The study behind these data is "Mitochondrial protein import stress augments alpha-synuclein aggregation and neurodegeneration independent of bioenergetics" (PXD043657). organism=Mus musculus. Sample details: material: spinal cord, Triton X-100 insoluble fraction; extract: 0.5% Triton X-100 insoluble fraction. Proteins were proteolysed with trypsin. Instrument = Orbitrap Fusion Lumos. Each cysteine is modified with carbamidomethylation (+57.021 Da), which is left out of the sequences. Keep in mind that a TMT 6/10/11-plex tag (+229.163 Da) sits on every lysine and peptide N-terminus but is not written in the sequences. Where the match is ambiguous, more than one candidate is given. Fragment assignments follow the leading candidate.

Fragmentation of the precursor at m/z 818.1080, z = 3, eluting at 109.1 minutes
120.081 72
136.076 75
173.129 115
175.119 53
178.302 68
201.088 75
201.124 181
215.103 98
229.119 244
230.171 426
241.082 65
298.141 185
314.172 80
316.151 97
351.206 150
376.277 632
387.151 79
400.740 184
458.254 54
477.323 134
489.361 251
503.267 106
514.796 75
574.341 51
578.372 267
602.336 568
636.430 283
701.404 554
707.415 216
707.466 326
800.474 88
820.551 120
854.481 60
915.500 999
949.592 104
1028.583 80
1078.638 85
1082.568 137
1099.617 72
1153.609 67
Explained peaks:
imm(F) 120.081
internal AE 201.088
internal DL-CO 201.124
internal VD 215.103
internal DL 229.119
cleaved tag 230.171
internal VVD 314.172
y1+ 376.277
y2+ 477.323
b3+ 503.267
a4+ 574.341
y3+ 578.372
b4+ 602.336
b5+ 701.404
y4+ 707.415
b6+ 800.474
y5+ 854.481
b7+ 915.500
b8+ 1028.583
y8+ 1082.568
b9+ 1099.617
y9+ 1153.609
Proposed peptide: EGSVVVDLAAEAGGNFETTK (99%)
PTMs: only the fixed ones
Chemical formula: C101[13C]8H176N24[15N]2O37
Intensity explained: 69%
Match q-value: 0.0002
Protein's organism: Mus musculus
Order not fixed by the main ion series: E1-S3, A10-E11, G13-N15